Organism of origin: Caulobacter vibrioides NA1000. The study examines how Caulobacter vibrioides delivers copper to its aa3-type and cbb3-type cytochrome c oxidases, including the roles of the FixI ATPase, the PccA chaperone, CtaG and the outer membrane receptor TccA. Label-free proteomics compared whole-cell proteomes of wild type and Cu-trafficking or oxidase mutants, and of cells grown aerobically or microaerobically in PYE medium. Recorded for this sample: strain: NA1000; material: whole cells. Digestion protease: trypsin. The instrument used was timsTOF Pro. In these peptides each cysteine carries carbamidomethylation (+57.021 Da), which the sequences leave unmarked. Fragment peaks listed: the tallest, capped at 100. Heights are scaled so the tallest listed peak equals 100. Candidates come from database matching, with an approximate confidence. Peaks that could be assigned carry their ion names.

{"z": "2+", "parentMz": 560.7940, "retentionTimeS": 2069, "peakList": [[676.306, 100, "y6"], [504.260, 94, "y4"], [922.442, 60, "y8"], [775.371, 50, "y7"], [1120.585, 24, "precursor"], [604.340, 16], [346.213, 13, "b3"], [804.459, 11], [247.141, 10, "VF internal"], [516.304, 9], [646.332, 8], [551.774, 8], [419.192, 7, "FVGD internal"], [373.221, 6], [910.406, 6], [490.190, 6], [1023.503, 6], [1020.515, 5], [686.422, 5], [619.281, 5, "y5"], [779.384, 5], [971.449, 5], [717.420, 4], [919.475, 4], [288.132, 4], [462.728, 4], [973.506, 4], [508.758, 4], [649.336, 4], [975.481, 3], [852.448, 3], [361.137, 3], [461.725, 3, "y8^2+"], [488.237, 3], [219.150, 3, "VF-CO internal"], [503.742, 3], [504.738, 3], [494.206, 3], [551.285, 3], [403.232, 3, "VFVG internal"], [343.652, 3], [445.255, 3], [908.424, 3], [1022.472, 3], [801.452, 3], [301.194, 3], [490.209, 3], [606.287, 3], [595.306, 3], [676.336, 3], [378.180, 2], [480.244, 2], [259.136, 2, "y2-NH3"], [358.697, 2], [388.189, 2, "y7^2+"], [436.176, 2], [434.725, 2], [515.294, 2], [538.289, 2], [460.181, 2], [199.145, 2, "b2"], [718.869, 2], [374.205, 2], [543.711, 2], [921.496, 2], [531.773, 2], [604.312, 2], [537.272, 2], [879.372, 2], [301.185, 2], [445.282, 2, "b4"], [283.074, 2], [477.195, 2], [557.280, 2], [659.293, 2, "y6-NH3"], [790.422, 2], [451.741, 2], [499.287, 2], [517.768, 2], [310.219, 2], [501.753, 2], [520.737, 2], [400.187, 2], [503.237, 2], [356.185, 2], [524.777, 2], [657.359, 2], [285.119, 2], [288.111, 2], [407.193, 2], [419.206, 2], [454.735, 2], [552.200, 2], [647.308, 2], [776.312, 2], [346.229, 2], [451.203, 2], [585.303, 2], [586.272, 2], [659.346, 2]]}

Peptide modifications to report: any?
The answer is no.

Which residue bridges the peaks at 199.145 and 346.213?
Subtraction gives 147.068, which matches the residue mass of phenylalanine (F) (147.068).

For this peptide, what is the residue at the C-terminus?
Arginine [R].

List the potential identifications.
VVFVGDPMTR (99%)